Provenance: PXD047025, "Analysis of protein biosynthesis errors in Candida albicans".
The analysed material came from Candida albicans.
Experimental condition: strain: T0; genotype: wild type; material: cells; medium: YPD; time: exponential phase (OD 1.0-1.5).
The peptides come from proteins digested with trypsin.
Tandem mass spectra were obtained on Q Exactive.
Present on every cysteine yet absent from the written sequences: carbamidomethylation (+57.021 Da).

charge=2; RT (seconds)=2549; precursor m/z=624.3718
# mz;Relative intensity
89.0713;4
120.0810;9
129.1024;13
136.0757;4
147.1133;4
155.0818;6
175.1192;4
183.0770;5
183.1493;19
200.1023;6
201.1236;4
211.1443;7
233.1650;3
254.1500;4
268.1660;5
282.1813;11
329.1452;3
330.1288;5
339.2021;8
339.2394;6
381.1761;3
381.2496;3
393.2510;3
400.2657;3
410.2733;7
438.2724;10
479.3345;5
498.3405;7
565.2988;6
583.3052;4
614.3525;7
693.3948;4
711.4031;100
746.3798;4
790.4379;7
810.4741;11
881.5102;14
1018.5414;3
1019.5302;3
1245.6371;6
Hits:
1. VGPIAVPPGEAIK - 99%
Monoisotopic mass: 1246.7285 Da
Mass error: +0.4 ppm
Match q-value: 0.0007
Order not shown by the fragments: V1-P3, P8-I12
Peak labels: 711.4031 = y_7 | 183.1493 = int PI-28 | 881.5102 = y_9 | 129.1024 = a_2 | 810.4741 = y_8 | 282.1813 = int PIA | 438.2724 = b_5 | 339.2021 = int GPIA | 614.3525 = y_6 | 211.1443 = int PI | 565.2988 = int PPGEAI | 155.0818 = int GP | 268.1660 = int GPI | 147.1133 = y_1 | 254.1500 = b_3 | 693.3948 = y_7-18 | 381.2496 = int PIAV | 381.1761 = int PPGE